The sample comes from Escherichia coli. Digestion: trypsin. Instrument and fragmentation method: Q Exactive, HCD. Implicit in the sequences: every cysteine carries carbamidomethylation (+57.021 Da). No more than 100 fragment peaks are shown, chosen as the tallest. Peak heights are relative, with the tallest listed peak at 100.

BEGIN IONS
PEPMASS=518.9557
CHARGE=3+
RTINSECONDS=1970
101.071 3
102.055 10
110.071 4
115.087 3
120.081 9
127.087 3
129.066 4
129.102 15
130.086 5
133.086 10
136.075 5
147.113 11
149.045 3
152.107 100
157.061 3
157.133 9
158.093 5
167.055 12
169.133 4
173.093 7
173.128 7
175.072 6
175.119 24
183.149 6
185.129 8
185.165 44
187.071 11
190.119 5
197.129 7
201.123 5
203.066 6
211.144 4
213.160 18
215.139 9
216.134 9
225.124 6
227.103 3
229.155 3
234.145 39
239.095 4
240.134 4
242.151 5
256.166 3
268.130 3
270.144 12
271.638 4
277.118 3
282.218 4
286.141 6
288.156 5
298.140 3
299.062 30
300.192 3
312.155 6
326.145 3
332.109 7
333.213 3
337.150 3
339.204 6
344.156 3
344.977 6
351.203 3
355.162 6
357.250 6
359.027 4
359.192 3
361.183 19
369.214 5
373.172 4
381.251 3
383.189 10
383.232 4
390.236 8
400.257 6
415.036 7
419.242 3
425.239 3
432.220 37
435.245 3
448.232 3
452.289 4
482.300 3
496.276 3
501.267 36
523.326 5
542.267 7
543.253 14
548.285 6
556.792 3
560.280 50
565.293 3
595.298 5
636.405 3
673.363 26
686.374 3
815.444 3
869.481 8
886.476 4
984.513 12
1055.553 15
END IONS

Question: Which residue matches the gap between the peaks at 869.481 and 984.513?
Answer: The peaks are 115.032 apart, matching aspartate (D) with residue mass 115.027.

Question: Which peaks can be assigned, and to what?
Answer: Imm-Q = 101.071; Imm-E = 102.055; y1-17 = 158.093; y1 = 175.119; a2 = 185.165; b2 = 213.160; internal LSS-18 = 270.144; y5-18^2 = 271.638; internal LSS = 288.156; b3 = 300.192; y3-17 = 344.156; internal SSIA = 359.192; y3 = 361.183; b4-18 = 369.214; internal DK[+68.0262]L = 425.239; y4 = 432.220; y7^2 = 435.245; b5-18 = 482.300; internal IADK[+68.0262] = 496.276; y5-18 = 542.267; y5-17 = 543.253; y5 = 560.280; y6 = 673.363; b7 = 686.374; y7 = 869.481; y8 = 984.513; y9 = 1055.553

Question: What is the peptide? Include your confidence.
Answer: VLSSIADK[+68.0262]LQAGER
Match probability: 99%

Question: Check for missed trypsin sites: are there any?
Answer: There are none.

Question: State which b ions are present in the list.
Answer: b2, b3 and b7.

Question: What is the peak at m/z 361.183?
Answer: Assignment for m/z 361.183: y3, i.e. the last 3 residues (GER), charge 1+.